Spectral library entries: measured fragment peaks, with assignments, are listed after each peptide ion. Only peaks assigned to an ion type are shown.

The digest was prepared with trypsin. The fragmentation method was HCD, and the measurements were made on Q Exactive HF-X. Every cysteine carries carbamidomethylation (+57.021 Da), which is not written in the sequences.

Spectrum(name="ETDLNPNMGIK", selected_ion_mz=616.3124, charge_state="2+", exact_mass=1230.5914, ms2=[
    (102.057, 5, "a1"),
    (129.104, 6, "y1-H2O"),
    (130.088, 5, "y1-NH3"),
    (147.115, 11, "y1"),
    (201.126, 9, "DL-CO internal"),
    (203.106, 12, "a2"),
    (212.106, 6, "NP internal"),
    (213.090, 11, "b2-H2O"),
    (228.138, 7, "LN internal"),
    (229.120, 4, "DL internal"),
    (231.101, 6, "b2"),
    (317.223, 10, "y3"),
    (328.116, 17, "b3-H2O"),
    (330.184, 3, "y6^2"),
    (346.129, 14, "b3"),
    (400.171, 7, "PNMG internal"),
    (441.205, 7, "b4-H2O"),
    (448.265, 11, "y4"),
    (513.255, 8, "PNMGI internal"),
    (555.252, 2, "b5-H2O"),
    (562.309, 7, "y5"),
    (642.341, 3, "y6-NH3"),
    (659.364, 100, "y6"),
    (756.386, 5, "y7-NH3"),
    (773.408, 42, "y7"),
    (886.492, 9, "y8"),
    (1001.523, 19, "y9")
])
Assignment confidence: 99%

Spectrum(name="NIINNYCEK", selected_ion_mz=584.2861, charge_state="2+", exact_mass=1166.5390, ms2=[
    (102.057, 4, "imm(E)"),
    (129.104, 10, "y1-H2O"),
    (130.088, 4, "y1-NH3"),
    (136.078, 13, "imm(Y)"),
    (147.115, 6, "y1"),
    (200.142, 100, "a2"),
    (228.138, 33, "b2"),
    (341.222, 3, "b3"),
    (392.163, 3, "NNY internal"),
    (436.192, 12, "y3"),
    (599.256, 7, "y4"),
    (713.302, 7, "y5"),
    (810.317, 4, "y6-NH3"),
    (827.347, 25, "y6"),
    (940.432, 44, "y7")
])
Assignment confidence: 99%

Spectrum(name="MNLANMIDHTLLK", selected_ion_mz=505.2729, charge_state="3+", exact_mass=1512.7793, ms2=[
    (104.055, 100, "imm(M)"),
    (110.073, 4, "imm(H)"),
    (129.104, 18, "y1-H2O"),
    (130.088, 17, "y1-NH3"),
    (147.115, 27, "y1"),
    (157.136, 8, "LA-CO internal"),
    (185.131, 8, "LA internal"),
    (186.090, 12, "AN internal"),
    (200.142, 32, "NL-CO internal"),
    (218.099, 13, "a2"),
    (228.138, 21, "NL internal"),
    (229.068, 18, "b2-NH3"),
    (246.094, 55, "b2"),
    (260.201, 11, "y2"),
    (299.176, 18, "NLA internal"),
    (317.132, 6, "ANM internal"),
    (342.152, 3, "b3-NH3"),
    (359.179, 7, "b3"),
    (373.284, 4, "y3"),
    (420.260, 3, "y7^2"),
    (474.335, 8, "y4"),
    (485.781, 8, "y8^2"),
    (527.237, 3, "b5-NH3"),
    (534.290, 4, "y9-NH3^2"),
    (542.802, 16, "y9^2"),
    (544.261, 4, "b5"),
    (569.811, 5, "y10-NH3^2"),
    (578.322, 21, "y10^2"),
    (611.394, 14, "y5"),
    (634.863, 11, "y11^2"),
    (683.375, 8, "y12-NH3^2"),
    (691.887, 8, "y12^2"),
    (726.425, 29, "y6"),
    (839.510, 25, "y7"),
    (970.551, 13, "y8"),
    (1084.598, 14, "y9"),
    (1155.634, 11, "y10")
])
Assignment confidence: 99%

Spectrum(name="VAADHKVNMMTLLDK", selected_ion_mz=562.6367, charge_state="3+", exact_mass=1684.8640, ms2=[
    (104.055, 14, "imm(M)"),
    (110.073, 30, "imm(H)"),
    (129.104, 58, "y1-H2O"),
    (130.088, 30, "y1-NH3"),
    (143.120, 100, "a2"),
    (147.115, 48, "y1"),
    (171.115, 84, "b2"),
    (187.147, 16, "TL-CO internal"),
    (197.131, 9, "TL-H2O internal"),
    (199.183, 36, "LL-CO internal"),
    (215.142, 57, "TL internal"),
    (227.178, 14, "LL internal"),
    (242.153, 14, "b3"),
    (253.096, 10, "DH internal"),
    (262.144, 41, "y2"),
    (266.165, 11, "HK internal"),
    (324.134, 14, "ADH internal"),
    (342.206, 10, "LLD internal"),
    (375.229, 27, "y3"),
    (452.232, 11, "ADHK internal"),
    (488.317, 14, "y4"),
    (505.933, 18, "y13^3"),
    (529.613, 40, "y14^3"),
    (589.365, 37, "y5"),
    (622.339, 9, "b6"),
    (665.364, 49, "y11^2"),
    (720.406, 22, "y6"),
    (722.878, 14, "y12^2"),
    (749.394, 12, "y13-H2O^2"),
    (749.895, 12, "y13-H2O^2 isotope"),
    (758.397, 46, "y13^2"),
    (785.408, 10, "y14-NH3^2"),
    (793.915, 51, "y14^2"),
    (851.445, 10, "y7"),
    (965.491, 19, "y8"),
    (1064.562, 23, "y9"),
    (1192.649, 10, "y10")
])
Assignment confidence: 99%